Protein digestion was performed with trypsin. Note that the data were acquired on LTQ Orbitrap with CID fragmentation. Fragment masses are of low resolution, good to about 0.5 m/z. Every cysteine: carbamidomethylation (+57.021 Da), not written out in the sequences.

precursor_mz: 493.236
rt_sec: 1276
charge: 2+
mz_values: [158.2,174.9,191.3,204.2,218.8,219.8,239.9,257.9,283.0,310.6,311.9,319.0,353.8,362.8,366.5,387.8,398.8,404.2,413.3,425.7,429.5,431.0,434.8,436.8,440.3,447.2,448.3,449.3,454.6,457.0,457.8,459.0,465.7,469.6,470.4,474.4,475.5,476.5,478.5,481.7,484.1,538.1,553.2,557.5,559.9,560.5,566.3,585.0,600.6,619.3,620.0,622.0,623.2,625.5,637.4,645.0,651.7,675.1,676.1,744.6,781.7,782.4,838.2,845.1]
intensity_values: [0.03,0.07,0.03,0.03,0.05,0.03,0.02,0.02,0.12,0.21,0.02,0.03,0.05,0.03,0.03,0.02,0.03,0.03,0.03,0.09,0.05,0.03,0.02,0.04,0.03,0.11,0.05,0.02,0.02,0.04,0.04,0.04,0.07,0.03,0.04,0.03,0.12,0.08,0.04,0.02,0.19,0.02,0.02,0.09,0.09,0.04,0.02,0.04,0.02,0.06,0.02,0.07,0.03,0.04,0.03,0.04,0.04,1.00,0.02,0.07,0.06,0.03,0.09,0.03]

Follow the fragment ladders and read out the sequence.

Precursor record: m/z 493.236 | charge 2+ | neutral mass 984.457 Da.

From the C-terminus, the y series, with water plus one proton (19.018) as its origin:
y? 319.0: +300.0 = a gap that may be H + Y, or N + W (this step gives no order)
y? 447.2: +128.2 = K/Q
y? 559.9: +112.7 = L/I
y? 675.1: +115.2 = D
y? 838.2: +163.1 = Y
What remains between the final y ion and the whole peptide (MH+)? 147.3 = F

Combined: FYDL(K/Q)[300.0]. These steps give only the mass of each gap. L stands for leucine or isoleucine, which have the same mass.

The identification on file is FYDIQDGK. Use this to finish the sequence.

300.0 = DGK (calculated 300.143)
The whole peptide comes to 984.455 Da, against 984.457 measured.

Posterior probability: 0.99
Annotated peaks: 283.0 is a2, 319.0 is y3, 425.7 is b3, 447.2 is y4, 484.1 is precursor-H2O^2, 559.9 is y5, 675.1 is y6, 676.1 is y6 13C, 838.2 is y7